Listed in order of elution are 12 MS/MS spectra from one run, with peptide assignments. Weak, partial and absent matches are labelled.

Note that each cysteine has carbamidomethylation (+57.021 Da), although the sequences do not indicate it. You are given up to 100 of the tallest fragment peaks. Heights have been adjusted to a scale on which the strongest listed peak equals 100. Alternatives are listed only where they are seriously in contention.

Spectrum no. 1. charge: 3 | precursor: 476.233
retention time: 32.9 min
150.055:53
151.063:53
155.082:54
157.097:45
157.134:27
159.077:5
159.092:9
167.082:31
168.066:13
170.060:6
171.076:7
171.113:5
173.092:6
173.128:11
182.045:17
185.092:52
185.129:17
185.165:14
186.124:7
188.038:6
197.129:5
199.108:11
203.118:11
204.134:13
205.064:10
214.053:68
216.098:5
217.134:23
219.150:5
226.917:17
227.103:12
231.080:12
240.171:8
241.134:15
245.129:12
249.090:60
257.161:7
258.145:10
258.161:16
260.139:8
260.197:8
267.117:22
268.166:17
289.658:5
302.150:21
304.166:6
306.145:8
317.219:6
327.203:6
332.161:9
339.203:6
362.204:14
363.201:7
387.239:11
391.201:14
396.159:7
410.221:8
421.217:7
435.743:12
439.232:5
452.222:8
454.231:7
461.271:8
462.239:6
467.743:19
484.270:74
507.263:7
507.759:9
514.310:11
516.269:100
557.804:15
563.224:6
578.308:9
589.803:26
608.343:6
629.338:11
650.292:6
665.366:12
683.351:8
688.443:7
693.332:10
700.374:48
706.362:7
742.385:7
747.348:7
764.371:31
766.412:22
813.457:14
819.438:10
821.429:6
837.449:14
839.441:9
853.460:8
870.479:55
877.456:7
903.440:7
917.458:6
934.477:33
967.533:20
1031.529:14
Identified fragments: y(4) at 578.31 | y(4)^2+ at 289.66 | y(5) +D at 693.33 | y(6) +A at 764.37 | y(7) +I at 877.46 | y(7)^2+ at 439.23 | y(8) +G at 934.48 | y(8)^2+ at 467.74 | y(9) +P at 1031.53 | y(9)^2+ at 516.27 | b(3) +TMY at 396.16 | y(2)-H2O at 257.16 | y(2)-NH3 at 258.15 | y(4)-CH4SO at 514.31 | y(5)-CH4SO at 629.34 | y(6)-CH4SO at 700.37 | y(6)-NH3 at 747.35 | y(7)-CH4SO at 813.46 | y(8)-CH4SO at 870.48 | y(8)-NH3 at 917.46 | y(8)-CH4SO^2+ at 435.74 | y(9)-CH4SO at 967.53 | y(9)-CH4SO^2+ at 484.27 | y(9)-H2O^2+ at 507.26 | y(9)-NH3^2+ at 507.76
Putative peptide: TMYPGIADRM(+15.99)QK
Posterior probability: 99%
Formula: C60H99N17O19S2; Calculated mass: 1425.6745 Da; Explained intensity: 32%; Observed mass: 1425.677 Da; Residues whose order the peaks leave open: T1-Y3, R9-K12

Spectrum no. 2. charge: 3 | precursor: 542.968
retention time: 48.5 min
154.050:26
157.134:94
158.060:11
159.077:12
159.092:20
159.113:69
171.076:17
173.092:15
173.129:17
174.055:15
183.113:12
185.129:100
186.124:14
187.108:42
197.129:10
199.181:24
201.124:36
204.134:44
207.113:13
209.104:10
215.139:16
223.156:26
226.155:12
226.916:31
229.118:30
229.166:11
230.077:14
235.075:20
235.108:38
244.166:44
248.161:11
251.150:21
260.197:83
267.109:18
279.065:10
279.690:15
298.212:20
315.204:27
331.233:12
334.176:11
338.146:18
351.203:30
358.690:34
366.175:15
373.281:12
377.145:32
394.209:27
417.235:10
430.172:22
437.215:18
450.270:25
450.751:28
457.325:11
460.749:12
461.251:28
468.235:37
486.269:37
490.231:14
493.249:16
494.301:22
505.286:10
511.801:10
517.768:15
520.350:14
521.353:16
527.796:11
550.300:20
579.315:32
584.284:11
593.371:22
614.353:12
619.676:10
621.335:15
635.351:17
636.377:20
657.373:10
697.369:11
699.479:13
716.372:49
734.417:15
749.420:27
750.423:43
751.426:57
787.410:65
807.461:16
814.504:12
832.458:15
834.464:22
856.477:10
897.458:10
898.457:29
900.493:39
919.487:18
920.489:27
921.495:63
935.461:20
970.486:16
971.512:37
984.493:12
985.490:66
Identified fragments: y(2) +LK at 260.20 | y(3) +A at 331.23 | y(4) +Y at 494.30 | y(5) +V at 593.37 | y(7) +DV at 807.46 | y(8) +M(+31.99) at 970.49 | b(8) at 935.46 | b(8)^2+ at 468.24 | b(9)^2+ +V at 517.77
Putative peptide: RKTVTAM(+31.99)DVVYALK
Posterior probability: 40%
Observed mass: 1625.882 Da

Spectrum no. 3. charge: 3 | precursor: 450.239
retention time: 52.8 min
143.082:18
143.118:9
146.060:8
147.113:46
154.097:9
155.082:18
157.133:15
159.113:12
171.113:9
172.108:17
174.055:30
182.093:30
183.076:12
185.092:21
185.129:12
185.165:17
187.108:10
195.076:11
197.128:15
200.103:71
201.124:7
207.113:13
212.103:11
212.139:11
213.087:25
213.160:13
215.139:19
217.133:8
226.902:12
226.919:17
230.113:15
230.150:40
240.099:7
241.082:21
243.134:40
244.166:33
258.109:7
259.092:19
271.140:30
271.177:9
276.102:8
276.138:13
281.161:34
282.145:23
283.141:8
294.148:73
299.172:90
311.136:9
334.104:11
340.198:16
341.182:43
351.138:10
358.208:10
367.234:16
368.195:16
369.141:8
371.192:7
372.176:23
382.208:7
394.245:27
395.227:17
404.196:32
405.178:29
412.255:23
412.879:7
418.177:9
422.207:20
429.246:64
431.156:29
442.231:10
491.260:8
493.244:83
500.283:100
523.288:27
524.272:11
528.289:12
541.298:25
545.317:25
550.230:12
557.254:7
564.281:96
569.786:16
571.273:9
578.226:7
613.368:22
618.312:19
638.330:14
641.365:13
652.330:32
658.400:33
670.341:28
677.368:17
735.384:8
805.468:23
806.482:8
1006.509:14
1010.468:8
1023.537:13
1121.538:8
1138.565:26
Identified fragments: y(1) +K at 147.11 | y(4) +NRQ at 545.32 | y(5) +L at 658.40 | y(6) +F at 805.47 | y(7) +W(+31.99) at 1023.54 | y(8) +D at 1138.57 | y(8)^2+ at 569.79 | y(9)^2+ +P at 618.31 | y(4)-NH3 at 528.29 | y(7)-NH3 at 1006.51 | y(8)-NH3 at 1121.54
Putative peptide: IPDW(+31.99)FLNRQK
Posterior probability: 40%
Observed mass: 1347.695 Da

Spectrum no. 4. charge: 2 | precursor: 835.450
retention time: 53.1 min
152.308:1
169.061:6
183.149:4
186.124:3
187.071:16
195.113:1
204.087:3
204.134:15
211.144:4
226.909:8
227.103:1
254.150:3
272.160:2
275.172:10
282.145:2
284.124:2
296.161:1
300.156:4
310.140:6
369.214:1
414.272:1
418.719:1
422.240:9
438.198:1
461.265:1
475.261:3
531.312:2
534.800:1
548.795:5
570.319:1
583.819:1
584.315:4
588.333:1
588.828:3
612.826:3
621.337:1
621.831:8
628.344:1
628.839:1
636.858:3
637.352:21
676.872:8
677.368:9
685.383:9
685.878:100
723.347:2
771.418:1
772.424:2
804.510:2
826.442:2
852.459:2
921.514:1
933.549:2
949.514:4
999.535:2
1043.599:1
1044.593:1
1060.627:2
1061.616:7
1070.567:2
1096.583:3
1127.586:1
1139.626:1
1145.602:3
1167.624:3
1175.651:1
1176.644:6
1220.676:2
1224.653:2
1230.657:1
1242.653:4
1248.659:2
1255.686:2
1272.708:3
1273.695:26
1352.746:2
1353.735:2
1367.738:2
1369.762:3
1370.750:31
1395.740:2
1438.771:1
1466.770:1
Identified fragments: y(2) +GK at 204.13 | y(3) +A at 275.17 | y(4) +F at 422.24 | y(7) +RLI at 804.51 | y(8) +Q(+0.98) at 933.55 | y(9) +Q at 1061.62 | y(9)^2+ at 531.31 | y(10) +D at 1176.64 | y(10)^2+ at 588.83 | y(11) +P at 1273.70 | y(11)^2+ at 637.35 | y(12) +P at 1370.75 | y(12)^2+ at 685.88 | b(2) +EG at 187.07 | b(3) +I at 300.16 | b(11) at 1248.66 | b(12) +F at 1395.74 | b(13) +A at 1466.77 | y(2)-H2O at 186.12 | y(9)-NH3 at 1044.59 | y(11)-H2O at 1255.69 | y(11)-H2O^2+ at 628.34 | y(11)-NH3^2+ at 628.84 | y(12)-H2O at 1352.75 | y(12)-NH3 at 1353.74 | y(12)-H2O^2+ at 676.87 | y(12)-NH3^2+ at 677.37 | b(2)-H2O at 169.06 | b(3)-H2O at 282.15 | b(11)-H2O at 1230.66 | a(3) at 272.16 | a(11) at 1220.68 | a(12) at 1367.74 | a(13) at 1438.77 | parent-H2O^2+ at 826.44 | int IP-CO at 183.15 | int PP at 195.11 | int IP at 211.14 | int PPD at 310.14 | int PPDQ at 438.20 | int PPDQQ(+0.98)R at 723.35
Putative peptide: EGIPPDQQ(+0.98)RLIFAGK
Posterior probability: 95%
Formula: C75H120N20O23; Calculated mass: 1668.8835 Da; Explained intensity: 75%; Observed mass: 1668.885 Da; Residues whose order the peaks leave open: E1-G2, R9-I11, G14-K15

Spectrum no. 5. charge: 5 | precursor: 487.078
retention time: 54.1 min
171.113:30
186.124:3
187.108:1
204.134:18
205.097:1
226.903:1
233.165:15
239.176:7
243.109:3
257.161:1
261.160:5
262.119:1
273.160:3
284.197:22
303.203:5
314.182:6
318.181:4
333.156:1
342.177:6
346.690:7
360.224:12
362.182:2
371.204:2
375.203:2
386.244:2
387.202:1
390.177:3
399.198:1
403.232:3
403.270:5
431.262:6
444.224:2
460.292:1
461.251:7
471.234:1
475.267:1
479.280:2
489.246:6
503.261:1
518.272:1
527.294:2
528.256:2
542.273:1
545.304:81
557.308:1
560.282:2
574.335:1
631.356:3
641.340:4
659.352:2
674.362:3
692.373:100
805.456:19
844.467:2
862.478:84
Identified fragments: b(2) +IG at 171.11 | b(3) +L at 284.20 | b(4) +F at 431.26 | b(6) +GG at 545.30 | b(11)^2+ at 479.28 | b(6)-H2O at 527.29 | a(4) at 403.27 | int GGAG at 243.11 | int FGG at 262.12 | int GLF at 318.18 | int FGGA at 333.16 | int GLFG at 375.20
Putative peptide: IGLFGGAGVGKTVLIM(+15.99)ELIN(+0.98)NVAK
Posterior probability: 30%
Other possibilities: IGLFGGAGVGKTVLIM(+15.99)ELINNVAK as its M+1 isotope (prob. 20%); IGLFGGAGVGKTVLIM(+15.99)ELINN(+0.98)VAK (prob. 5%)
A deamidated peptide is hard to tell from a heavier isotope of the unmodified one.
Observed mass: 2430.354 Da

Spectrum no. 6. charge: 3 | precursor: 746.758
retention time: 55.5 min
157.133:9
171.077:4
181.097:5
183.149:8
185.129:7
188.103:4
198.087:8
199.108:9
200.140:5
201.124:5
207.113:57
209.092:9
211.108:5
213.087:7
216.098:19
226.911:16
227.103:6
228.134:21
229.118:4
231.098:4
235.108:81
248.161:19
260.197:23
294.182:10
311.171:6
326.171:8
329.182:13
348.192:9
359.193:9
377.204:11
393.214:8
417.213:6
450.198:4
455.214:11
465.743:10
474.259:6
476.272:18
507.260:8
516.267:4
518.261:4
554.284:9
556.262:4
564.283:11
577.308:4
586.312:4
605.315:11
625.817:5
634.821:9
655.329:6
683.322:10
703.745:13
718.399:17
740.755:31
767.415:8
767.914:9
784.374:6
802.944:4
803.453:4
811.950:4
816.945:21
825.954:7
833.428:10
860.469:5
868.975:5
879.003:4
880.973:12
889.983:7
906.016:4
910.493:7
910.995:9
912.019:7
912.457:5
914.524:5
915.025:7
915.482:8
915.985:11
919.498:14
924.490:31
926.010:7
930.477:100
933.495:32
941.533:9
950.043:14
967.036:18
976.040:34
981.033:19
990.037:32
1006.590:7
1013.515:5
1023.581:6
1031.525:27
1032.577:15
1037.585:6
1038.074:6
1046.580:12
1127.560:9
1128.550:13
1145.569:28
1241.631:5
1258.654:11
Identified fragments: y(2) +LK at 260.20 | y(16)^2+ at 879.00 | y(17)^2+ +A at 914.52 | y(18)^2+ +A at 950.04 | y(19)^2+ +I at 1006.59 | y(20)^3+ +P at 703.75 | b(2) +EP at 227.10 | b(16)^2+ at 811.95 | b(18)^2+ +QN(+0.98) at 933.50 | b(19)^2+ +L at 990.04 | b(20)^2+ +L at 1046.58 | y(17)-NH3^2+ at 906.02 | y(18)-NH3^2+ at 941.53 | b(2)-H2O at 209.09 | b(4)-H2O at 393.21 | b(16)-H2O^2+ at 802.94 | b(18)-H2O^2+ at 924.49 | b(19)-H2O^2+ at 981.03 | b(20)-NH3^2+ at 1038.07 | a(2) at 199.11 | parent-H2O^3+ at 740.76 | y(17)^2+ isotope at 915.03
Putative peptide: EPIAASTNRGKDLIGVQN(+0.98)LLK
Posterior probability: 35%
Other possibilities: EPIAASTNRGKDLIGVQ(+0.98)NLLK (prob. 35%); EPIAASTN(+0.98)RGKDLIGVQNLLK (prob. 5%)
The site of the modification is ambiguous.
Observed mass: 2237.252 Da

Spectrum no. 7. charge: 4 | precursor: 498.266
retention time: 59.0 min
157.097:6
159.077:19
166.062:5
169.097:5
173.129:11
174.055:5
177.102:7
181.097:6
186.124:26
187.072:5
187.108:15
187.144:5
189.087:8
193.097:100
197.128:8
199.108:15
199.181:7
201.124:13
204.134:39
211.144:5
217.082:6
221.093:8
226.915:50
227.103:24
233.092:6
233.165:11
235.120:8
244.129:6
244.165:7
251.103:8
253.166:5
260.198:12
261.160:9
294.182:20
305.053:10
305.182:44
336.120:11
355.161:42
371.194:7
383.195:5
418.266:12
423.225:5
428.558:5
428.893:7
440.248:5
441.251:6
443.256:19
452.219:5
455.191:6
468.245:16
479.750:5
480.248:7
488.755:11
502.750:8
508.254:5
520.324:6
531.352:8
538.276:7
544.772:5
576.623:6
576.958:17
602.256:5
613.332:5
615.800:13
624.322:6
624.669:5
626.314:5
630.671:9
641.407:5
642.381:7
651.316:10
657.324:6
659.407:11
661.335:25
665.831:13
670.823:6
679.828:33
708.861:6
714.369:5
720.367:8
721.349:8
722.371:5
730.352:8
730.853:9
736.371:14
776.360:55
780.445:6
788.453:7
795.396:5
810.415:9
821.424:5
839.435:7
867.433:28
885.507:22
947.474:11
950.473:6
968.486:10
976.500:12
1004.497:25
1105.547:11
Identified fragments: y(2) +GK at 204.13 | y(3) +T at 305.18 | y(4) +I at 418.27 | y(5) +L at 531.35 | y(6) +Q at 659.41 | y(7) +E at 788.45 | y(8) +P at 885.51 | y(8)^2+ at 443.26 | b(2) +TG at 159.08 | b(7) at 821.42 | b(8) +F at 968.49 | b(9) +H at 1105.55 | b(12)^2+ +PEQ at 730.35 | y(2)-H2O at 186.12 | y(2)-NH3 at 187.11 | y(4)-NH3^2+ at 201.12 | y(6)-NH3 at 642.38 | b(8)-H2O at 950.47 | b(11)-H2O^2+ at 657.32 | b(12)-H2O^2+ at 721.35 | int PEQ at 355.16 | int EQL at 371.19 | int PEQL at 468.25 | b(12)^2+ isotope at 730.85
Putative peptide: TGTYRQ(+0.98)LFHPEQLITGK
Posterior probability: 95%
Formula: C90H140N24O27; Calculated mass: 1989.0320 Da; Explained intensity: 30%; Observed mass: 1989.035 Da; Residues whose order the peaks leave open: T1-G2, T3-L7, G16-K17

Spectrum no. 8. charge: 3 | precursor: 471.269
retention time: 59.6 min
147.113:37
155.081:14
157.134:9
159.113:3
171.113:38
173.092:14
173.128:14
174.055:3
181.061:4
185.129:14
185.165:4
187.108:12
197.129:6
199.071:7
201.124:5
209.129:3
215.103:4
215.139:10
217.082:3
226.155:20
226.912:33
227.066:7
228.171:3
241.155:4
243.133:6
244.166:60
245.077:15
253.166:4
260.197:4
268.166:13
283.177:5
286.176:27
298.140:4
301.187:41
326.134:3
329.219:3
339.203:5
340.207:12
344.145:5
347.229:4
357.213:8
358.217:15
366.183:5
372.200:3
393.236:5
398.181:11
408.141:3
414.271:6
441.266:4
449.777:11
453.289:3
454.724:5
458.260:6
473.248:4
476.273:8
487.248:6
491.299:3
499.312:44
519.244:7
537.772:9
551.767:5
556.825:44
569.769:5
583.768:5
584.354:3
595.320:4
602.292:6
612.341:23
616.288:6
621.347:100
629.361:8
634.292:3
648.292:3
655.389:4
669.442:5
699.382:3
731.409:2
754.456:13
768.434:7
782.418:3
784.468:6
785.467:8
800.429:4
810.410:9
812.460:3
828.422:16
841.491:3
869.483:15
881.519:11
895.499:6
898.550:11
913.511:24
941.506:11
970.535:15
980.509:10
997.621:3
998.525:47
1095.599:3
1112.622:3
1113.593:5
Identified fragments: y(1) +K at 147.11 | y(2) +P at 244.17 | y(3) +G at 301.19 | y(4) +L at 414.27 | y(6) +TN at 629.36 | y(7) +R at 785.47 | y(7)^2+ at 393.24 | y(8) +L at 898.55 | y(8)^2+ at 449.78 | y(9) +V at 997.62 | y(9)^2+ at 499.31 | y(10)^2+ +D at 556.83 | y(11)^2+ +Q(+0.98) at 621.35 | b(2) +GL at 171.11 | b(9) at 998.53 | y(2)-H2O at 226.16 | y(3)-H2O at 283.18 | y(6)-NH3 at 612.34 | y(7)-NH3 at 768.43 | y(8)-NH3 at 881.52 | y(8)-NH3^2+ at 441.27 | b(9)-H2O at 980.51 | a(9) at 970.54 | int GP at 155.08 | int DV-CO at 187.11 | int DV at 215.10 | int LQ(+0.98)-CO at 215.14 | int Q(+0.98)D-CO at 217.08 | int LQ(+0.98) at 243.13 | int Q(+0.98)D at 245.08 | int LGP at 268.17 | int Q(+0.98)DV at 344.15 | int RTN at 372.20
Putative peptide: GLQ(+0.98)DVLRTNLGPK
Posterior probability: 99%
Formula: C61H106N18O20; Calculated mass: 1410.7831 Da; Explained intensity: 58%; Observed mass: 1410.785 Da; Residues whose order the peaks leave open: G1-L2, T8-N9

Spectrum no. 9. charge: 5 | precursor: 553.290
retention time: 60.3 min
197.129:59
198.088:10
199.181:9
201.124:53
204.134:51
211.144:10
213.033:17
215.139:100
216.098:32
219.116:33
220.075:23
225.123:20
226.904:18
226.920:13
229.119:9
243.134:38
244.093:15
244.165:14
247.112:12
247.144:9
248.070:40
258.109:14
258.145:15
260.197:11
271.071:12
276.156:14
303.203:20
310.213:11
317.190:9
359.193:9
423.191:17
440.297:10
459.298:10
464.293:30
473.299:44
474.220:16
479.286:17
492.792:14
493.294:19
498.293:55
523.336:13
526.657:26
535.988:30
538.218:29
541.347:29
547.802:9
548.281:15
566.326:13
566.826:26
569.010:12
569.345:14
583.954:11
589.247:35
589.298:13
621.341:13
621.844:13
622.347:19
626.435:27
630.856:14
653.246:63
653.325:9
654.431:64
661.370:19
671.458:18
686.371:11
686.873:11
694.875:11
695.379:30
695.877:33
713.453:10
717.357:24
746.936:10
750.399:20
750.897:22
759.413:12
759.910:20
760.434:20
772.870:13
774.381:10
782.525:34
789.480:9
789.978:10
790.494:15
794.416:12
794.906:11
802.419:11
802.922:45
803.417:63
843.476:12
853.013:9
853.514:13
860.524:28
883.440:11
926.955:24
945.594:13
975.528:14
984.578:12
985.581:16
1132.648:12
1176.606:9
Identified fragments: y(2) +EK at 276.16 | b(4) at 440.30 | b(5) +T at 541.35 | b(6) +L at 654.43 | b(7) +K at 782.53 | b(8) +Y at 945.59 | b(8)^2+ at 473.30 | y(2)-H2O at 258.15 | b(5)-H2O at 523.34 | b(8)-H2O^2+ at 464.29 | a(6) at 626.44
Putative peptide: RGILTLKYPMEHGIITNWDDMEK as its M+2 isotope
Posterior probability: 45%
Observed mass: 2761.414 Da (M+2 peak)

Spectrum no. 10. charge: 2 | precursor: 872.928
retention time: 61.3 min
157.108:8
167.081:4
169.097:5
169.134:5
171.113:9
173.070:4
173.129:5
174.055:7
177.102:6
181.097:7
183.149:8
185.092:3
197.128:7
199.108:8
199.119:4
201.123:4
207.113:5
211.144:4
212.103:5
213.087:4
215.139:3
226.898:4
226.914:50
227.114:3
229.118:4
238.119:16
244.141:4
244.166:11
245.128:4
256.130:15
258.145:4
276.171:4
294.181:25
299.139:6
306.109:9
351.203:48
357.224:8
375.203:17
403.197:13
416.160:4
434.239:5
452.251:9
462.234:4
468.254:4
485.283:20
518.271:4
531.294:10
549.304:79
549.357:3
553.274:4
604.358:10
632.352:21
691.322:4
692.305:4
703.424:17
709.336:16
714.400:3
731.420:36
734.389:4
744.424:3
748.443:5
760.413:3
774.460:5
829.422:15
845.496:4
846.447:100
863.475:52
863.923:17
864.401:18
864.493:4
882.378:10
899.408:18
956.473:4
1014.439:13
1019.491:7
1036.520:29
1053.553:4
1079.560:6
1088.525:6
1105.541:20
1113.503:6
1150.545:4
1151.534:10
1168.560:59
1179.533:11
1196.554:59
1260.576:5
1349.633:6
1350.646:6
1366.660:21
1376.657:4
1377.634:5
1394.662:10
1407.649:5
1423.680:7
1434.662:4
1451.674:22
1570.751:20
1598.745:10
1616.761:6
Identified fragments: y(2) +FK at 294.18 | y(3) +G at 351.20 | y(4) +T at 452.25 | y(5) +P at 549.30 | y(6) +C at 709.34 | y(7) +W(+3.99) at 899.41 | y(8) +D at 1014.44 | y(9) +V at 1113.50 | y(10) +F at 1260.58 | b(2) +RS at 244.14 | b(3) +I at 357.22 | b(4) +Q at 485.28 | b(5) +F at 632.35 | b(6) +V at 731.42 | b(7) +D at 846.45 | b(8) +W(+3.99) at 1036.52 | b(9) +C at 1196.55 | b(11) +PT at 1394.66 | b(12) +G at 1451.67 | b(13) +F at 1598.75 | y(2)-H2O at 276.17 | y(4)-H2O at 434.24 | y(5)-H2O at 531.29 | y(6)-H2O at 691.32 | y(6)-NH3 at 692.31 | y(7)-NH3 at 882.38 | b(2)-NH3 at 227.11 | b(4)-NH3 at 468.25 | b(6)-NH3 at 714.40 | b(7)-NH3 at 829.42 | b(8)-NH3 at 1019.49 | b(9)-NH3 at 1179.53 | b(11)-NH3 at 1377.63 | a(5) at 604.36 | a(6) at 703.42 | a(9) at 1168.56 | a(11) at 1366.66 | a(12) at 1423.68 | a(13) at 1570.75 | parent-H2O^2+ at 863.92 | int PT-CO at 171.11 | int SI-CO at 173.13 | int PT-H2O at 181.10 | int PT at 199.11 | int SI at 201.12 | int PTG-H2O at 238.12 | int PTG at 256.13 | int DW(+3.99) at 306.11 | int QFV at 375.20 | int PTGF at 403.20 | int CPTG at 416.16
Putative peptide: RSIQFVDW(+3.99)CPTGFK
Posterior probability: 90%
Formula: C79H117N21O22S; Calculated mass: 1743.8403 Da; Explained intensity: 71%; Observed mass: 1743.841 Da; Residues whose order the peaks leave open: R1-S2

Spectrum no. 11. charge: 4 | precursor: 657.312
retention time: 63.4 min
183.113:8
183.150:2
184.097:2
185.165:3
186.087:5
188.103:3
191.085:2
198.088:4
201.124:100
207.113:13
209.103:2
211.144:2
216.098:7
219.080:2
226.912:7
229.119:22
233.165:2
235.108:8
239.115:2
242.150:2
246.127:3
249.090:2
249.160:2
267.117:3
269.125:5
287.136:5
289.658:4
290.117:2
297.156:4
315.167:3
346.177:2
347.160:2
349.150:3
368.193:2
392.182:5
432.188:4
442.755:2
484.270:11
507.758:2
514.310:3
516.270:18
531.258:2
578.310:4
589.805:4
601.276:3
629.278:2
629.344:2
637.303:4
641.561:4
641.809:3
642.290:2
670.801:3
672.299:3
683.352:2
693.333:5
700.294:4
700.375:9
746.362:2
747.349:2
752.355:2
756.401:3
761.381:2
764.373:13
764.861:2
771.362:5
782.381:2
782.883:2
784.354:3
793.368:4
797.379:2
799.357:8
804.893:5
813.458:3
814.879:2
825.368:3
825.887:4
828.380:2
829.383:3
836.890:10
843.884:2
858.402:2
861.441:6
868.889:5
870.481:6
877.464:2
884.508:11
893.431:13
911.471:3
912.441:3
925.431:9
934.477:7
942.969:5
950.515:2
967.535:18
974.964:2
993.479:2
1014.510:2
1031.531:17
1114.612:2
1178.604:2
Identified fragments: nothing assigned
Putative peptide: no confident match
Observed mass: 2625.219 Da

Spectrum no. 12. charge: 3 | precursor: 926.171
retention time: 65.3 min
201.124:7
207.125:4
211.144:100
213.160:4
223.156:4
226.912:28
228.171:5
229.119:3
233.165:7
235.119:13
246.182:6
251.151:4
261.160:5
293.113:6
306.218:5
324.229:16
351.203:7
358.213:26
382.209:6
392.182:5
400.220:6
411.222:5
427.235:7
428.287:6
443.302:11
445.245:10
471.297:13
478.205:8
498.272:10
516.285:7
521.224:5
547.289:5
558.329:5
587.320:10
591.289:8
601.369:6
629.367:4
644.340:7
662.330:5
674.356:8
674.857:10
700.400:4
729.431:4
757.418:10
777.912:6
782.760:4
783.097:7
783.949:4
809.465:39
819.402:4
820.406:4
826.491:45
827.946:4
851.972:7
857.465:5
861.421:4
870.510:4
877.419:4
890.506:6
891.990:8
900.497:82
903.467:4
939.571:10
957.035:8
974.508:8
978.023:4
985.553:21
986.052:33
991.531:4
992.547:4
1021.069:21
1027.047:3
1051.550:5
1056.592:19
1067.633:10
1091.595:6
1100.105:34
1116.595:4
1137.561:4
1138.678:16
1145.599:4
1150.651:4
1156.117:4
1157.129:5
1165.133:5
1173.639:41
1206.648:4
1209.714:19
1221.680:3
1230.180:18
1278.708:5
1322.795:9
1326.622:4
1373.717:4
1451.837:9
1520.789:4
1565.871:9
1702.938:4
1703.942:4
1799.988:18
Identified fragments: y(2) +VK at 246.18 | y(10) at 1173.64 | y(10)^2+ at 587.32 | b(2) +IP at 211.14 | b(3) +I at 324.23 | b(4) +F at 471.30 | b(5) +S at 558.33 | b(6) +A at 629.37 | b(7) +A at 700.40 | b(8) +G at 757.42 | b(9) +L at 870.51 | b(13)^2+ at 674.36 | y(2)-H2O at 228.17 | b(3)-H2O at 306.22 | a(4) at 443.30 | a(6) at 601.37 | a(8) at 729.43 | int PIF at 358.21 | int PIFS at 445.25 | int PHNE at 478.21 | int PIFSA at 516.29 | int PHNEI at 591.29 | int PHNEIA at 662.33 | b(13)^2+ isotope at 674.86
Putative peptide: IPIFSAAGLPHNEIAAQ(+0.98)ICRQAGLVK as its M+1 isotope
Posterior probability: 40%
Other possibilities: IPIFSAAGLPHNEIAAQICRQ(+0.98)AGLVK as its M+1 isotope (prob. 25%)
Observed mass: 2775.491 Da (M+1 peak)

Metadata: Protease: trypsin. The instrument was Orbitrap Exploris 480, and the fragmentation method was HCD.